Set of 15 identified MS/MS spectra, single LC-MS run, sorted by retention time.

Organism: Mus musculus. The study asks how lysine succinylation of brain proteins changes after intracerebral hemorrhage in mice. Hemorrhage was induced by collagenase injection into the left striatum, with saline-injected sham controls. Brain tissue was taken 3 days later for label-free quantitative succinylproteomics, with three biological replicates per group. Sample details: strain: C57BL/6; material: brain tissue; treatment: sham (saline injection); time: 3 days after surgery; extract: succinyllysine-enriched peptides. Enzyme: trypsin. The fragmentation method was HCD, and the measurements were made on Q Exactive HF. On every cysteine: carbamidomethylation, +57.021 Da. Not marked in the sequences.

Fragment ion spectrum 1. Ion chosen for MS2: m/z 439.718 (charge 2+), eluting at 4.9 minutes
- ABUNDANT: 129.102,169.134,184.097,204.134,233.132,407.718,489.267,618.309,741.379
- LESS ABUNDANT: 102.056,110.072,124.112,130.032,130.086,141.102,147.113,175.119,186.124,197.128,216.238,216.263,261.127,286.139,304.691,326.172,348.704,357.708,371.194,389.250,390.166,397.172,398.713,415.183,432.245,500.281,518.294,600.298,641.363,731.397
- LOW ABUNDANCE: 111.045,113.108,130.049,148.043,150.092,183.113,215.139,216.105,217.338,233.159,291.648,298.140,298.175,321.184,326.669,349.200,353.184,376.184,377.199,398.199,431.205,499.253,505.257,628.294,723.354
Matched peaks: [(147.11, "y1+ +K"), (204.13, "y2+ +G"), (432.25, "y3+ +K[+100.0160]"), (489.27, "y4+ +G"), (618.31, "y5+ +E"), (731.40, "y6+ +L"), (261.13, "b2+ +M[+15.9949]L"), (390.17, "b3+ +E"), (129.10, "y1-H2O+"), (130.09, "y1-NH3+"), (186.12, "y2-H2O+"), (600.30, "y5-H2O+"), (197.13, "b2-CH4SO+"), (326.17, "b3-CH4SO+"), (233.13, "a2+"), (407.72, "precursor-CH4SO++"), (431.21, "precursor-NH3++"), (286.14, "int(GK[+100.0160])"), (397.17, "int(EGK[+100.0160]-H2O)"), (415.18, "int(EGK[+100.0160])"), (102.06, "imm. E")]
Peptide: M[+15.9949]LEGK[+100.0160]GK - near certain, 99%

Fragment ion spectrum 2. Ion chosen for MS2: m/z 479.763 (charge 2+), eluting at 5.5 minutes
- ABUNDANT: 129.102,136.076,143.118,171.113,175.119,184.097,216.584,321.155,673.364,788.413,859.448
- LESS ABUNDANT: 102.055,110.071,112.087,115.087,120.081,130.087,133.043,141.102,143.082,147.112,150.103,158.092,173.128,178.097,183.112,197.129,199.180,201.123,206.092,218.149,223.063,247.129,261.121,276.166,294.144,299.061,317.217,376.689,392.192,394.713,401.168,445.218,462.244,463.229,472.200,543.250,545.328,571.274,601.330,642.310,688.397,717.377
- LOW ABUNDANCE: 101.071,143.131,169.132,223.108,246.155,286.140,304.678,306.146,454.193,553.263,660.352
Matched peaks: [(147.11, "y1+ +K"), (218.15, "y2+ +A"), (317.22, "y3+ +V"), (545.33, "y4+ +K[+100.0160]"), (660.35, "y5+ +D"), (717.38, "y6+ +G"), (788.41, "y7+ +A"), (394.71, "y7++"), (859.45, "y8+ +A"), (171.11, "b2+ +VA"), (642.31, "b6+"), (129.10, "y1-H2O+"), (130.09, "y1-NH3+"), (201.12, "y2-NH3+"), (143.12, "a2+"), (401.17, "int(GDK[+100.0160])"), (472.20, "int(AGDK[+100.0160])")]
Peptide: VAAGDK[+100.0160]VAK - near certain, 99%

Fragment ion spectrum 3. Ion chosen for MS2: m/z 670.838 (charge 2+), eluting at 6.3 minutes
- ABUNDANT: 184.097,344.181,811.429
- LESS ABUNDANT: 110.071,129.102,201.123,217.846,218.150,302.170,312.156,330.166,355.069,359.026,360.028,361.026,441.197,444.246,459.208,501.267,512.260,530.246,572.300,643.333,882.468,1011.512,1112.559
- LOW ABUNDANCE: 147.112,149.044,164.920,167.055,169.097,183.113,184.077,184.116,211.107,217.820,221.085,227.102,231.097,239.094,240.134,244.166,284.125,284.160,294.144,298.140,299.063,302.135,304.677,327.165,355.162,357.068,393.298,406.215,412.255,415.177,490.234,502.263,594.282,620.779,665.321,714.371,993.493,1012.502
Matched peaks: [(147.11, "y1+ +K"), (218.15, "y2+ +A"), (444.25, "y4+ +PE"), (501.27, "y5+ +G"), (572.30, "y6+ +A"), (643.33, "y7+ +A"), (714.37, "y8+ +A"), (811.43, "y9+ +P"), (406.22, "y9++"), (882.47, "y10+ +A"), (1011.51, "y11+ +E"), (1112.56, "y12+ +T"), (330.17, "b2+ +K[+100.0160]T"), (459.21, "b3+ +E"), (530.25, "b4+ +A"), (129.10, "y1-H2O+"), (993.49, "y11-H2O+"), (312.16, "b2-H2O+"), (441.20, "b3-H2O+"), (201.12, "a1+"), (302.17, "a2+"), (169.10, "int(AP)"), (227.10, "int(PE)"), (231.10, "int(TE)"), (240.13, "int(APA)"), (284.13, "int(GPE)"), (298.14, "int(EAP)"), (302.14, "int(TEA)"), (355.16, "int(AGPE)")]
Peptide: K[+100.0160]TEAPAAAGPEAK - near certain, 99%

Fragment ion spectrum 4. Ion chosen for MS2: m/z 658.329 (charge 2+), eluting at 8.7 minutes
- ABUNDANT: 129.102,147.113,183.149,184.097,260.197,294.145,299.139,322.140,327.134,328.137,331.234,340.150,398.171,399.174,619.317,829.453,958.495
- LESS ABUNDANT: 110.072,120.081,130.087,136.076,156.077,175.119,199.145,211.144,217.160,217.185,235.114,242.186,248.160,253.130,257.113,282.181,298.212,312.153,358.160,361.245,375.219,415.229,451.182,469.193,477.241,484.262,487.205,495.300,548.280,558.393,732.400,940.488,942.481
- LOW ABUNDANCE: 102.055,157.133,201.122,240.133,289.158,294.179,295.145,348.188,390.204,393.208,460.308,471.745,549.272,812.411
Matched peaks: [(175.12, "y1+ +R"), (477.24, "y4+ +STN"), (548.28, "y5+ +A"), (619.32, "y6+ +A"), (732.40, "y7+ +I"), (829.45, "y8+ +P"), (415.23, "y8++"), (958.50, "y9+ +E"), (358.16, "b2+ +EK[+100.0160]"), (487.21, "b3+ +E"), (940.49, "y9-H2O+"), (340.15, "b2-H2O+"), (469.19, "b3-H2O+"), (102.06, "a1+"), (282.18, "int(PIA)")]
Peptide: EK[+100.0160]EPIAASTNR - near certain, 99%

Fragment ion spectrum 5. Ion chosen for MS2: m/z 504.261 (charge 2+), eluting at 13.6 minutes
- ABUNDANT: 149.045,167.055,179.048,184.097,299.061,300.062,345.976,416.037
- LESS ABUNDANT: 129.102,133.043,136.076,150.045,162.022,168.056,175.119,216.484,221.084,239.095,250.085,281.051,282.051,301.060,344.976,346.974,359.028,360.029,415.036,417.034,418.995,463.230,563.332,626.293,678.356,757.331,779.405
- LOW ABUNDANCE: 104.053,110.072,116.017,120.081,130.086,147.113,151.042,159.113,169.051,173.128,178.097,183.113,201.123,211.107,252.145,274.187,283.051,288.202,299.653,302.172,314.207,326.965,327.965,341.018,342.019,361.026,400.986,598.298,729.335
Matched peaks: [(175.12, "y1+ +R"), (288.20, "y2+ +L"), (563.33, "y4+ +QF"), (678.36, "y5+ +D"), (779.41, "y6+ +T"), (201.12, "a1+"), (302.17, "a2+"), (120.08, "imm. F")]
Peptide: K[+100.0160]TDQFLR - very likely, 90%

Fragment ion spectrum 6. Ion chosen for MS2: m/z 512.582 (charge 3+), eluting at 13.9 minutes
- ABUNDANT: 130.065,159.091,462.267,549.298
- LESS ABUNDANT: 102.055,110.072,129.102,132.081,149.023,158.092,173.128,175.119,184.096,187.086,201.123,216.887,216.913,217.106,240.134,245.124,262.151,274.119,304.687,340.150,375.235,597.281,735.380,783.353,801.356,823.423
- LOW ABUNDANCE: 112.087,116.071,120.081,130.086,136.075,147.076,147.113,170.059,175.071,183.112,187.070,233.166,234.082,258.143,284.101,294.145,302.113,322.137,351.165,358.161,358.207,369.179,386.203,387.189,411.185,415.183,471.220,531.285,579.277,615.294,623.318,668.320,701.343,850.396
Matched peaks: [(175.12, "y1+ +R"), (262.15, "y2+ +S"), (375.24, "y3+ +L"), (462.27, "y4+ +S"), (549.30, "y5+ +S"), (735.38, "y6+ +W"), (850.40, "y7+ +D"), (258.14, "b2+ +EK"), (387.19, "b3+ +E"), (615.29, "b4+ +K[+100.0160]"), (801.36, "b6+ +AD"), (158.09, "y1-NH3+"), (245.12, "y2-NH3+"), (358.21, "y3-NH3+"), (531.29, "y5-H2O+"), (240.13, "b2-H2O+"), (369.18, "b3-H2O+"), (597.28, "b4-H2O+"), (668.32, "b5-H2O+"), (783.35, "b6-H2O+"), (102.06, "a1+"), (147.08, "int(SS-CO)"), (173.13, "int(SL-CO)"), (175.07, "int(SS)"), (183.11, "int(SL-H2O)"), (187.07, "int(AD)"), (201.12, "int(SL)"), (274.12, "int(WS)"), (302.11, "int(DW)"), (340.15, "int(EK[+100.0160]-H2O)"), (358.16, "int(EK[+100.0160])"), (415.18, "int(K[+100.0160]AD)"), (112.09, "imm. R-NH3"), (159.09, "imm. W")]
Peptide: EKEK[+100.0160]ADWSSLSR - very likely, 95%

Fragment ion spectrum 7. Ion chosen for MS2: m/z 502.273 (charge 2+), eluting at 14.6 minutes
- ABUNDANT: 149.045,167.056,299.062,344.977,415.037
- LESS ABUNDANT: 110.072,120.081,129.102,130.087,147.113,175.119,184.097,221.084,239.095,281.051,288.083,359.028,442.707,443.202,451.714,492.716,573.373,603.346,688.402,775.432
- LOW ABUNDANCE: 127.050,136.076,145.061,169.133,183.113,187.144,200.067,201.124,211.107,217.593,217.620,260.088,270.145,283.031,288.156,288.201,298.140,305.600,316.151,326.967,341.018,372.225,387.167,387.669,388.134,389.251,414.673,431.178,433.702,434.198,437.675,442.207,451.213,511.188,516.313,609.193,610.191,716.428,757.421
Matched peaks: [(175.12, "y1+ +R"), (288.20, "y2+ +L"), (389.25, "y3+ +T"), (573.37, "y5+ +AL"), (688.40, "y6+ +D"), (775.43, "y7+ +S"), (316.15, "b2+ +K[+100.0160]S"), (431.18, "b3+ +D"), (372.23, "y3-NH3+"), (757.42, "y7-H2O+"), (298.14, "b2-H2O+"), (201.12, "a1+"), (288.16, "a2+")]
Peptide: K[+100.0160]SDALTLR - very likely, 90%

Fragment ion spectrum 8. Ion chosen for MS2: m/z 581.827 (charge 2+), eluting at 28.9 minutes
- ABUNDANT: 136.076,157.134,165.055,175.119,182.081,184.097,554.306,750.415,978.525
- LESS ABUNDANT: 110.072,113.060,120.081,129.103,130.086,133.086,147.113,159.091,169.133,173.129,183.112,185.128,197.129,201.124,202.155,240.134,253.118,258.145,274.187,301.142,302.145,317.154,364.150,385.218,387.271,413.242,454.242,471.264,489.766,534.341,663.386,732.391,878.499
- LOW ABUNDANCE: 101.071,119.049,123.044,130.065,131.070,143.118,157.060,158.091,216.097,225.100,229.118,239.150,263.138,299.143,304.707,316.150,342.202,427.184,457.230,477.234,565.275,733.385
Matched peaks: [(175.12, "y1+ +R"), (274.19, "y2+ +V"), (387.27, "y3+ +L"), (534.34, "y4+ +F"), (663.39, "y5+ +E"), (750.42, "y6+ +S"), (978.53, "y7+ +K[+100.0160]"), (489.77, "y7++"), (185.13, "b2+ +AL"), (413.24, "b3+ +K[+100.0160]"), (158.09, "y1-NH3+"), (733.39, "y6-NH3+"), (157.13, "a2+"), (364.15, "int(SEF)"), (477.23, "int(SEFL)"), (120.08, "imm. F")]
Peptide: ALK[+100.0160]SEFLVR - near certain, 99%

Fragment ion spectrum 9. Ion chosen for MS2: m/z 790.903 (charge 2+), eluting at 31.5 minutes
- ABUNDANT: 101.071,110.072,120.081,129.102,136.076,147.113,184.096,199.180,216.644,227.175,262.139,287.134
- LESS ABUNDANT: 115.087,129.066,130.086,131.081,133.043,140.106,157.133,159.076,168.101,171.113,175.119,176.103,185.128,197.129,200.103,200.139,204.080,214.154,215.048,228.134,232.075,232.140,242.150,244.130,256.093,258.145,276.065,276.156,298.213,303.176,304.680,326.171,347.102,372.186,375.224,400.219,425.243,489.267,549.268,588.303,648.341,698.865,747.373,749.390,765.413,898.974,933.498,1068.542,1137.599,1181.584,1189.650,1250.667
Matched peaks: [(147.11, "y1+ +K"), (276.16, "y2+ +E"), (549.27, "y4+ +CI"), (648.34, "y5+ +V"), (749.39, "y6+ +T"), (1181.58, "y9+ +GFK[+100.0160]"), (159.08, "b2+ +SA"), (287.13, "b3+ +Q"), (400.22, "b4+ +L"), (129.10, "y1-H2O+"), (130.09, "y1-NH3+"), (258.15, "y2-H2O+"), (131.08, "a2+"), (101.07, "imm. Q"), (120.08, "imm. F"), (133.04, "imm. C(cam)")]
Peptide: SAQLGFK[+100.0160]TVCIEK - near certain, 99%

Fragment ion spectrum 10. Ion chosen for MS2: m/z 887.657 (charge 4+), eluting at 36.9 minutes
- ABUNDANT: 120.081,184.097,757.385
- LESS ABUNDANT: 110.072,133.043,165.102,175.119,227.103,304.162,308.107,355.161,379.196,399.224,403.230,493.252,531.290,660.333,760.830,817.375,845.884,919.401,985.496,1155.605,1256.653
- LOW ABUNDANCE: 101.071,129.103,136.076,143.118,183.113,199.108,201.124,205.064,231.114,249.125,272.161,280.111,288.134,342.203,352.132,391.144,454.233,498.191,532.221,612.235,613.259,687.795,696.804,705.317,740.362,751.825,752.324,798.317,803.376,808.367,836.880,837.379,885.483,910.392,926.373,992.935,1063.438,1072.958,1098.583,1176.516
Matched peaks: [(175.12, "y1+ +R"), (304.16, "y2+ +E"), (403.23, "y3+ +V"), (531.29, "y4+ +Q"), (660.33, "y5+ +E"), (757.39, "y6+ +P"), (379.20, "y6++"), (985.50, "y7+ +K[+100.0160]"), (493.25, "y7++"), (1098.58, "y8+ +L"), (1155.61, "y9+ +G"), (1256.65, "y10+ +T"), (498.19, "b5+"), (612.24, "b6+ +N"), (798.32, "b7+ +W"), (926.37, "b8+ +Q"), (1063.44, "b9+ +H"), (532.22, "b9++"), (1176.52, "b10+ +I"), (696.80, "b12++ +TD"), (760.83, "b13++ +Q"), (817.38, "b14++ +I"), (845.88, "b15++ +G"), (919.40, "b16++ +M[+15.9949]"), (992.94, "b17++ +F"), (1072.96, "b18++ +C"), (740.36, "y6-NH3+"), (391.14, "b7-NH3++"), (687.80, "b12-H2O++"), (751.83, "b13-H2O++"), (752.32, "b13-NH3++"), (808.37, "b14-H2O++"), (836.88, "b15-H2O++"), (837.38, "b15-NH3++"), (910.39, "b16-H2O++"), (199.11, "int(PE-CO)"), (205.06, "int(GM[+15.9949])"), (227.10, "int(PE)"), (231.11, "int(FT-H2O)"), (249.13, "int(FT)"), (272.16, "int(TGL)"), (280.11, "int(FC-CO)"), (308.11, "int(FC)"), (342.20, "int(LK[+100.0160])"), (352.13, "int(GM[+15.9949]F)"), (355.16, "int(PEQ)"), (399.22, "int(GLK[+100.0160])"), (454.23, "int(PEQV)"), (101.07, "imm. Q"), (110.07, "imm. H"), (120.08, "imm. F"), (133.04, "imm. C(cam)")]
Peptide: EGSSHNWQHITDQIGM[+15.9949]FCFTGLK[+100.0160]PEQVER - near certain, 99%

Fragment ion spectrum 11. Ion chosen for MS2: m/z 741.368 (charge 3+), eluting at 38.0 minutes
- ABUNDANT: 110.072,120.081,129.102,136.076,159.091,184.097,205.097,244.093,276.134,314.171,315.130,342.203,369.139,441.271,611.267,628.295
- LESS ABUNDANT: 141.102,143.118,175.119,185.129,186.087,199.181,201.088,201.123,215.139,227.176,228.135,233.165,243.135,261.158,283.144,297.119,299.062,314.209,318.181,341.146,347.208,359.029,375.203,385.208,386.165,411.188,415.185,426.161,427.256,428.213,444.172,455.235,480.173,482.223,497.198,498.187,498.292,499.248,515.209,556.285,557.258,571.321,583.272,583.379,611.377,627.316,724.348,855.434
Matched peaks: [(261.16, "y2+ +NK"), (455.24, "y4+ +GH"), (556.29, "y5+ +T"), (855.43, "y8+ +GEI"), (205.10, "b2+ +FG"), (276.13, "b3+ +A"), (375.20, "b4+ +V"), (129.10, "y1-H2O+"), (347.21, "a4+"), (228.14, "int(GAV)"), (318.18, "int(AVF)"), (110.07, "imm. H"), (120.08, "imm. F"), (159.09, "imm. W")]
Peptide: FGAVFLWDTGSSVGEITGHNK - very likely, 90%

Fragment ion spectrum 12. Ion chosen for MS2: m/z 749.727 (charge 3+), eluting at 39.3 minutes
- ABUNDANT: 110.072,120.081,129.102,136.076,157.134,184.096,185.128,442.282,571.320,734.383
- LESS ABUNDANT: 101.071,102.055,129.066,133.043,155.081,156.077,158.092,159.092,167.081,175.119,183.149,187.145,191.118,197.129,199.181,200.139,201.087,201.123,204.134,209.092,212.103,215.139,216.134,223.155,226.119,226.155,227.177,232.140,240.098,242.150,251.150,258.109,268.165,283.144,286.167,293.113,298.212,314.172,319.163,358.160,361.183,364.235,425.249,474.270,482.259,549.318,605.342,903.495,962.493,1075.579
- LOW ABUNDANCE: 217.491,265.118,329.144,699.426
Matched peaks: [(175.12, "y1+ +R"), (442.28, "y4+ +PAV"), (605.34, "y5+ +Y"), (734.38, "y6+ +E"), (962.49, "y7+ +K[+100.0160]"), (1075.58, "y8+ +L"), (185.13, "b2+ +LA"), (314.17, "b3+ +E"), (158.09, "y1-NH3+"), (425.25, "y4-NH3+"), (157.13, "a2+"), (268.17, "int(PAV)"), (329.14, "int(AEQ)"), (101.07, "imm. Q"), (102.06, "imm. E"), (133.04, "imm. C(cam)"), (136.08, "imm. Y")]
Peptide: LAEQIATLCATLK[+100.0160]EYPAVR - very likely, 90%

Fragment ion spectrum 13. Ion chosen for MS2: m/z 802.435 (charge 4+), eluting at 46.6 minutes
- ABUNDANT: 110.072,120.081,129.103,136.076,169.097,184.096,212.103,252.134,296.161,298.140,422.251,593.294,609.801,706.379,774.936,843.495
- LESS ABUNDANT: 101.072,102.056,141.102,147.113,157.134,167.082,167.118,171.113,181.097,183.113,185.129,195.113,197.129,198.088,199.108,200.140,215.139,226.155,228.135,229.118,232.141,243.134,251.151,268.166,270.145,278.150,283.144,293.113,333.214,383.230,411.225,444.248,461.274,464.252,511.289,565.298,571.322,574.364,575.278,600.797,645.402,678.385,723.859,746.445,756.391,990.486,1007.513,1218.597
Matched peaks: [(147.11, "y1+ +K"), (333.21, "y3+ +SV"), (461.27, "y4+ +Q"), (746.45, "y7+ +TAI"), (843.50, "y8+ +P"), (422.25, "y8++"), (774.94, "y15++"), (185.13, "b2+ +LA"), (756.39, "b6+"), (990.49, "b8+ +YA"), (1218.60, "b9+ +K[+100.0160]"), (609.80, "b9++"), (723.86, "b11++ +VE"), (129.10, "y1-H2O+"), (444.25, "y4-NH3+"), (167.12, "b2-H2O+"), (268.17, "b3-H2O+"), (600.80, "b9-H2O++"), (157.13, "a2+"), (141.10, "int(PA-CO)"), (169.10, "int(PA)"), (171.11, "int(PT-CO)"), (181.10, "int(PT-H2O)"), (195.11, "int(PP)"), (197.13, "int(VP)"), (199.11, "int(PT)"), (215.14, "int(EL-CO)"), (229.12, "int(VE)"), (243.13, "int(EL)"), (252.13, "int(TPA-H2O)"), (270.15, "int(TPA)"), (278.15, "int(PPT-H2O)"), (296.16, "int(PPT)"), (298.14, "int(PAE)"), (383.23, "int(IPTA)"), (411.23, "int(PAEI)"), (464.25, "int(PPTPA)"), (511.29, "int(PTAIQ)"), (593.29, "int(PPTPAE)"), (101.07, "imm. Q"), (102.06, "imm. E"), (110.07, "imm. H"), (120.08, "imm. F"), (136.08, "imm. Y")]
Peptide: LATFWHYAK[+100.0160]VELVPPTPAEIPTAIQSVK - very likely, 90%

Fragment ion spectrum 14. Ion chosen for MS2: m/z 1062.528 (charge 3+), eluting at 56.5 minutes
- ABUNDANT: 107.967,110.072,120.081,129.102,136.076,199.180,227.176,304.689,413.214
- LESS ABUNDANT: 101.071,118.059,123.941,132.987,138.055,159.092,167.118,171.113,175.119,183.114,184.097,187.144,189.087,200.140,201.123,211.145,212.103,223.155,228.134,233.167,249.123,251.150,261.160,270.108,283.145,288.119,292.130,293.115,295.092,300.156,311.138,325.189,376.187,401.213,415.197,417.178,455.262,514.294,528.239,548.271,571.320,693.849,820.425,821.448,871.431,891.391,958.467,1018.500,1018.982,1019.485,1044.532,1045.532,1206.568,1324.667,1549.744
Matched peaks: [(413.21, "y3+ +HEK"), (528.24, "y4+ +D"), (871.43, "y7+ +PFV"), (958.47, "y8+ +S"), (1018.98, "y16++"), (1206.57, "y18++ +FK[+100.0160]"), (227.18, "b2+ +II"), (514.29, "b5+ +ADT"), (129.10, "y1-H2O+"), (199.18, "a2+"), (270.11, "int(ADT-H2O)"), (288.12, "int(ADT)"), (300.16, "int(IAD)"), (110.07, "imm. H"), (120.08, "imm. F"), (159.09, "imm. W"), (1019.49, "y16++ iso1")]
Peptide: IIADTFLFK[+100.0160]WWDNLNHLSPFVDHEK - very likely, 90%

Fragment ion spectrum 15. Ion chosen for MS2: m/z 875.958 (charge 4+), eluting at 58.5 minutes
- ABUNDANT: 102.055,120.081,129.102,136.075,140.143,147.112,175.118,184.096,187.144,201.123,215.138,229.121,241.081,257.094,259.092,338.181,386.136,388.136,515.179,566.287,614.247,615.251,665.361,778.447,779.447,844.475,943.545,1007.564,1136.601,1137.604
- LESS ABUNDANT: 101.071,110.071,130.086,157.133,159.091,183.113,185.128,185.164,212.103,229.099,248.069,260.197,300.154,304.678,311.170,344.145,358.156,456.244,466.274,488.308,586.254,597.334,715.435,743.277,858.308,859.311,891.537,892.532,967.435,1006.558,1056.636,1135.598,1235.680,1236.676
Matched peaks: [(147.11, "y1+ +K"), (260.20, "y2+ +L"), (488.31, "y3+ +K[+100.0160]"), (715.44, "y5+ +NL"), (844.48, "y6+ +E"), (943.55, "y7+ +V"), (1056.64, "y8+ +I"), (215.14, "b2+ +TL"), (967.44, "b19++"), (129.10, "y1-H2O+"), (130.09, "y1-NH3+"), (187.14, "a2+"), (102.06, "imm. E"), (110.07, "imm. H")]
Peptide: TLSCLSTSTDAASVVHSTDLVVEAIVENLK[+100.0160]LK - very likely, 90%